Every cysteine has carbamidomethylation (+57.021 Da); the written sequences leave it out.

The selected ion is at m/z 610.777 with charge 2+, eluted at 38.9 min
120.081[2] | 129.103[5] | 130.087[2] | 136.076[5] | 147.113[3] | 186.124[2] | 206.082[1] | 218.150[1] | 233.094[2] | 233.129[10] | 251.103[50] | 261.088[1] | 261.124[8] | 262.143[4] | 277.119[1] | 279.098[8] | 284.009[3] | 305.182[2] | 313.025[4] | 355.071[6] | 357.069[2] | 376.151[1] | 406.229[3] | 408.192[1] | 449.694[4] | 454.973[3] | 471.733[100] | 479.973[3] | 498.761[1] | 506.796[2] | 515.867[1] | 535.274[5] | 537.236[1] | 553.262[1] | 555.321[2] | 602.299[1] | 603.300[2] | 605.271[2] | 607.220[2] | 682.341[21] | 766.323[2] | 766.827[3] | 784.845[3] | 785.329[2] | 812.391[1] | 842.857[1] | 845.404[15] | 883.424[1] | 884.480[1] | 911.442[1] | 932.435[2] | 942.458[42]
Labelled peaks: 147.11 = y1 +K, 218.15 = y2 +A, 305.18 = y3 +S, 406.23 = y4 +T, 535.27 = y5 +E, 682.34 = y6 +F, 845.40 = y7 +Y, 942.46 = y8 +P, 471.73 = y8++, 553.26 = y9++ +Y, 279.10 = b2 +DY, 376.15 = b3 +P, 129.10 = y1-H2O, 130.09 = y1-NH3, 261.09 = b2-H2O, 251.10 = a2, 233.13 = YP-CO internal, 261.12 = YP internal, 277.12 = FE internal, 408.19 = PYF internal, 537.24 = PYFE internal, 120.08 = immonium F, 136.08 = immonium Y
Best match: DYPYFETSAK
Chance of being right: 0.99
Close rivals: -
PTMs: none
Calculated mass: 1219.5397 Da
Intensity explained: 82%
Cleavages seen: 9 of 9
Order taken from the database: none

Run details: The sample originates from Homo sapiens. The method of fragmentation was HCD.